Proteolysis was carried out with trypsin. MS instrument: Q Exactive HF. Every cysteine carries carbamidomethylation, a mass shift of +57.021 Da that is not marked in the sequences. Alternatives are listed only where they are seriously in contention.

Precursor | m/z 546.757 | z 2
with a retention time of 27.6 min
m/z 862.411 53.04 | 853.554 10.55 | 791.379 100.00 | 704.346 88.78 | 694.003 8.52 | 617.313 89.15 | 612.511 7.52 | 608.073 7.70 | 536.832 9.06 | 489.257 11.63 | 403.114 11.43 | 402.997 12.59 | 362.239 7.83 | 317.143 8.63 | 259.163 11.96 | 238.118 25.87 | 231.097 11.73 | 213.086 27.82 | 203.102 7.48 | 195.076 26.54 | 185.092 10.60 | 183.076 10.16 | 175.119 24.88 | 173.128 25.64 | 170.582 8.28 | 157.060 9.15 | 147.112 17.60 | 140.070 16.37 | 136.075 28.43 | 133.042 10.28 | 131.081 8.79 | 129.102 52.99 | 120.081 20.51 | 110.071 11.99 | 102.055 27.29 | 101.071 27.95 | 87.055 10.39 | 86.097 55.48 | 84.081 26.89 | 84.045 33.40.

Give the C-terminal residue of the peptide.
R, that is, arginine.

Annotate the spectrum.
175.12 = y1, 489.26 = y4, 617.31 = y6, 704.35 = y7, 791.38 = y8, 862.41 = y9, 231.10 = b2, 213.09 = b2-H2O, 102.06 = a1, 203.10 = a2, 317.14 = ASSA internal, 84.05 = immonium E-H2O

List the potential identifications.
ETASSAGGWAR
Reliability: secure
Also possible: none

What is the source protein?
BAT2_N domain-containing protein (A0A3Q0KCD9), residues 266 to 276.